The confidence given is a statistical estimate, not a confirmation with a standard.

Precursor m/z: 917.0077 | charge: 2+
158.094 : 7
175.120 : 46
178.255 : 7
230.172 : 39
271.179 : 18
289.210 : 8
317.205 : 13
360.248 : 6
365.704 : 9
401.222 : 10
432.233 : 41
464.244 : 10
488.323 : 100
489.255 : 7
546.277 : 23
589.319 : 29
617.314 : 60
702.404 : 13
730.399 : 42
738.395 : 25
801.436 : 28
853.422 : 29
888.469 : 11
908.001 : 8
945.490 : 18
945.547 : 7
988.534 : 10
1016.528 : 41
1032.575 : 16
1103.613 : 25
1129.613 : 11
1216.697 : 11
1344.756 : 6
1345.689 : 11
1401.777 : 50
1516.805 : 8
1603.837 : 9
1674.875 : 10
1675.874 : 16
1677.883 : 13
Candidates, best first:
#1 [TMT6plex]-SDGGAIASGAITDSLIR	almost certain, 99%
Calculated monoisotopic mass: 1831.9842 Da; Precursor error: +9.1 ppm; Share of listed intensity explained: 83%; Backbone bonds with an ion: 13 of 16; Source protein: Uncharacterized protein (Dhaf_0247, B8G0P6); Position in protein: 304-320; Neutral mass: 1832.001 Da; Residues whose order the peaks leave open: T12-D13, S14-I16
Ion assignments: y1-NH3 at 158.094 | y1 at 175.120 | tag ion at 230.172 | y2-NH3 at 271.179 | a1 at 289.210 | b1 at 317.205 | b2 at 432.233 | y4 at 488.323 | b3 at 489.255 | b4 at 546.277 | a5 at 589.319 | b5 at 617.314 | a6 at 702.404 | b6 at 730.399 | b7 at 801.436 | b8 at 888.469 | parent-H2O^2+ at 908.001 | b9 at 945.490 | y9 at 945.547 | a10 at 988.534 | b10 at 1016.528 | y10 at 1032.575 | y11 at 1103.613 | b11 at 1129.613 | y12 at 1216.697 | y14 at 1344.756 | b13 at 1345.689 | y15 at 1401.777 | y16 at 1516.805

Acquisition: The sample material stems from Desulfitobacterium hafniense DCB-2. Sample details: strain: DCB-2; material: cells; extract: OFF-Gel peptide fraction; fraction: 01. The peptides result from digestion with trypsin. Instrument: Orbitrap Fusion Lumos; fragmentation: HCD.